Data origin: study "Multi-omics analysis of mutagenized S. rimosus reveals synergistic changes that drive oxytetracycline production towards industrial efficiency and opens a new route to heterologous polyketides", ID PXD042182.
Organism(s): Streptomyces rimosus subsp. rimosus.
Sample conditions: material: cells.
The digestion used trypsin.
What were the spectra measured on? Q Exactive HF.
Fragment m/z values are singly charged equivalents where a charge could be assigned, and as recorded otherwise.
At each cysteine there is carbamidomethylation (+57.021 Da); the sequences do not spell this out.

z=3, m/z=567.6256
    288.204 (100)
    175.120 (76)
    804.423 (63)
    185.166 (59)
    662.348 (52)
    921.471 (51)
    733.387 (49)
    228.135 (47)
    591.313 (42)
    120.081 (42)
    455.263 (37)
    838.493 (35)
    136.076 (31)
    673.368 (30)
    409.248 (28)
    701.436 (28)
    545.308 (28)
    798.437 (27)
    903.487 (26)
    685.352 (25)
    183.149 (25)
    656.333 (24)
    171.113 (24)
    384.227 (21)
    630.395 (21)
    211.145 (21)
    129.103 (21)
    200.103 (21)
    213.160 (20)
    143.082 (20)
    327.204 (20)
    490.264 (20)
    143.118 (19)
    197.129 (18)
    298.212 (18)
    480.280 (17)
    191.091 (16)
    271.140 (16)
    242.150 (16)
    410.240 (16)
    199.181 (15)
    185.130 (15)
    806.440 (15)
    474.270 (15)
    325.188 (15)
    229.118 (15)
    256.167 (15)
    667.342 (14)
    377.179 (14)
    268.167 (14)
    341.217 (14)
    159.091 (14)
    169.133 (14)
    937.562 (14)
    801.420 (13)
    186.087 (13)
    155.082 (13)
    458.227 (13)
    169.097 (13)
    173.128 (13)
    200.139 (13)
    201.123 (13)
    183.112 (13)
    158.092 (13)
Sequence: LGIDQELMQQAADIR, probability 99%
Molecular formula: C71H121N21O25S
Calculated mass: 1699.8563 Da
Intensity explained: 23%
Backbone bonds with an ion: 8 of 14
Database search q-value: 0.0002
Protein: Signal recognition particle protein (ffh, A0ABY3YXF2)
Taxon: Streptomyces rimosus
Observed mass: 1699.855 Da
Interpreted peaks: 288.20 y2, 175.12 y1, 673.37 y6, 545.31 y5, 656.33 b6, 171.11 b2, 143.12 a2, 271.14 internal QAA, 474.27 y4, 801.42 y7, 458.23 y8-NH3 2+, 158.09 y1-NH3